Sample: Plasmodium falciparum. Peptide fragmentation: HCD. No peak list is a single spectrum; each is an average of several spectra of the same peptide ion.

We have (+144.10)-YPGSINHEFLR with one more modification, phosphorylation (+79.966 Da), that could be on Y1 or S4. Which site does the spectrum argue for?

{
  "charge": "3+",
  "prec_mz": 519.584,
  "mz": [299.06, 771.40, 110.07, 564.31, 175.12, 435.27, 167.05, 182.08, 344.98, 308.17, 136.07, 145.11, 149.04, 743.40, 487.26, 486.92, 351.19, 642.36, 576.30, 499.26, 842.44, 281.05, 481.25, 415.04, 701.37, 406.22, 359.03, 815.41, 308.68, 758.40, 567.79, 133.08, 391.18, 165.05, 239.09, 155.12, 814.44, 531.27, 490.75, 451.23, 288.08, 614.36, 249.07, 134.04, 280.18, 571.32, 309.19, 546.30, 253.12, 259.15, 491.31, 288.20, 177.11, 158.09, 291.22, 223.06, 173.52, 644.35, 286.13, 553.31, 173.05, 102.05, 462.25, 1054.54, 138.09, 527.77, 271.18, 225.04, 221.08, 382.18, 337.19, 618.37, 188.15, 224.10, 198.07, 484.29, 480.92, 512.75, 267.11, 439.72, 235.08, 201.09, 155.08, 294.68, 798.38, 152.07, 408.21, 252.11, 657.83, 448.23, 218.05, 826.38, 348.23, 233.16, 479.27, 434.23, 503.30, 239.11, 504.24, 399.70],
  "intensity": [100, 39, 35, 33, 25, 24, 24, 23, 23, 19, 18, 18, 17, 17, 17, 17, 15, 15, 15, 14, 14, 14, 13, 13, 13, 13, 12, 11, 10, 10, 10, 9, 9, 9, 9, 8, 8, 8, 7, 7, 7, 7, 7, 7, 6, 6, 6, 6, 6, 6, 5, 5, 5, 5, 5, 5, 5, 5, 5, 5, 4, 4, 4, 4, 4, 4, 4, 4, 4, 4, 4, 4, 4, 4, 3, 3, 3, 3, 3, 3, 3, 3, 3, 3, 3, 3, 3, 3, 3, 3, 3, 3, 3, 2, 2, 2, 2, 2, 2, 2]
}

b1 at 308.17 and b3 at 462.25: consistent with S4, not with Y1. The modification lies on S4, hence (+144.10)-YPGS(+79.97)INHEFLR.

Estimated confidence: 0.99
Peak assignments: 175.12 -> y1 | 288.20 -> y2 | 435.27 -> y3 | 564.31 -> y4 | 701.37 -> y5 | 351.19 -> y5++ | 815.41 -> y6 | 408.21 -> y6++ | 308.17 -> b1 | 462.25 -> b3 | 158.09 -> y1-NH3 | 271.18 -> y2-NH3 | 546.30 -> y4-H2O | 798.38 -> y6-NH3 | 399.70 -> y6-NH3++ | 499.26 -> y8-H3PO4++ | 1054.54 -> y9-H3PO4 | 527.77 -> y9-H3PO4++ | 576.30 -> y10-H3PO4++ | 531.27 -> b4-H3PO4 | 644.35 -> b5-H3PO4 | 758.40 -> b6-H3PO4 | 448.23 -> b7-H3PO4++ | 512.75 -> b8-H3PO4++ | 280.18 -> a1 | 486.92 -> precursor-H3PO4+++ | 102.05 -> imm E | 110.07 -> imm H | 136.07 -> imm Y | 145.11 -> cleaved tag | 487.26 -> precursor-H3PO4+++ 13C